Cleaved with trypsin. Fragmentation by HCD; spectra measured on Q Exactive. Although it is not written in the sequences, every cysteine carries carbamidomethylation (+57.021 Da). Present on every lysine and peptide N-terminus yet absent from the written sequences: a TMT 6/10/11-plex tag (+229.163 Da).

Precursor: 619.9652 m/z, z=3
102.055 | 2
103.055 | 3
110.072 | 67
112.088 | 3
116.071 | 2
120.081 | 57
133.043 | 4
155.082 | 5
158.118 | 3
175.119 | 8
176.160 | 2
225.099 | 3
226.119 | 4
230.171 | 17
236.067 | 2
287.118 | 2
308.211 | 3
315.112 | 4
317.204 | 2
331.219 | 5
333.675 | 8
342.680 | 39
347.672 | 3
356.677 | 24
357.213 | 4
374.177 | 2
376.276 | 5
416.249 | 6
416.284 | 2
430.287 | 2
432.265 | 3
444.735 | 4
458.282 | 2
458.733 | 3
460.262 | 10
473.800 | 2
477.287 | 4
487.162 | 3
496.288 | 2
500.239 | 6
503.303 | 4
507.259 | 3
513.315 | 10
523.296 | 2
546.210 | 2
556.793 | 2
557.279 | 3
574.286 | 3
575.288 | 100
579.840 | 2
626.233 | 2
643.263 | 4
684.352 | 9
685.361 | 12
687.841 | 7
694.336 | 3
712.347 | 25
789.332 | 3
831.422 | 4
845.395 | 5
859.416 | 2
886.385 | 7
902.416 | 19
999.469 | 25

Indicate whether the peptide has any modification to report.
None to report.

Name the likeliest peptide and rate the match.
1) TEDHFPGCGDRPQL (99%)

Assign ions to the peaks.
| m/z | ion |
|---|---|
| 102.055 | immonium E |
| 110.072 | immonium H |
| 112.088 | immonium R-NH3 |
| 120.081 | immonium F |
| 133.043 | immonium C(cam) |
| 155.082 | int(PG) |
| 226.119 | int(PQ) |
| 230.171 | intact tag |
| 315.112 | int(PGC) |
| 331.219 | b1 |
| 347.672 | b4-H2O(2+) |
| 356.677 | b4(2+) |
| 357.213 | y3 |
| 432.265 | a2 |
| 460.262 | b2 |
| 487.162 | int(PGCGD) |
| 496.288 | y4-NH3 |
| 500.239 | y9(2+) |
| 513.315 | y4 |
| 557.279 | b3-H2O |
| 575.288 | b3 |
| 643.263 | int(PGCGDR) |
| 684.352 | a4 |
| 685.361 | y6 |
| 694.336 | b4-H2O |
| 712.347 | b4 |
| 831.422 | a5 |
| 845.395 | y7 |
| 859.416 | b5 |
| 902.416 | y8 |
| 999.469 | y9 |